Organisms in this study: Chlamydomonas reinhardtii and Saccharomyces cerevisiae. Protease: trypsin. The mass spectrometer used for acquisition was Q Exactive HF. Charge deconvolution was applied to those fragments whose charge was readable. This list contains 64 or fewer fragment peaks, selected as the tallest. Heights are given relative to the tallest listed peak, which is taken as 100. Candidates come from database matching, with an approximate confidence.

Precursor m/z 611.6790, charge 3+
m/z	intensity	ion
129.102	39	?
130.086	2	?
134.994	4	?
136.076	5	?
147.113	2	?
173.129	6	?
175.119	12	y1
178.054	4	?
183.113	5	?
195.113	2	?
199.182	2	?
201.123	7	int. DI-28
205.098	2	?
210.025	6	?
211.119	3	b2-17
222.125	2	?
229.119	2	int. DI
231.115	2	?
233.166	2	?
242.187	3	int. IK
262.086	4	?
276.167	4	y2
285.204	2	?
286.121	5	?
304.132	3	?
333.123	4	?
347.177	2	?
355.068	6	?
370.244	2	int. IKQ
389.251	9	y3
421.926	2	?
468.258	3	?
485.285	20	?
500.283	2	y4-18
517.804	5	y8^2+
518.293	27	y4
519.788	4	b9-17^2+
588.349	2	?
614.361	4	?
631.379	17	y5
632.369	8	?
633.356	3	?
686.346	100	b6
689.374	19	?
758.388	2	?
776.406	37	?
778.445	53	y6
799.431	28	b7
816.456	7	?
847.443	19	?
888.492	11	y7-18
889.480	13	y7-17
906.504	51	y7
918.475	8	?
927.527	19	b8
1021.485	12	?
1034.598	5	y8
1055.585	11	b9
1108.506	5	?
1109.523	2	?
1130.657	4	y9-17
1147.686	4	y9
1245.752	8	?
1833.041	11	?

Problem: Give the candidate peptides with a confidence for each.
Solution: AREITDIKQFLELTR
Certainty: secure, 99%

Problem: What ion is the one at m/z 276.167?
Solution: The ion at m/z 276.167 is y2, corresponding to the last 2 residues (TR), charge 1+.

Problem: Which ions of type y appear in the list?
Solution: y1, y2, y3, y4, y5, y6, y7, y8 and y9.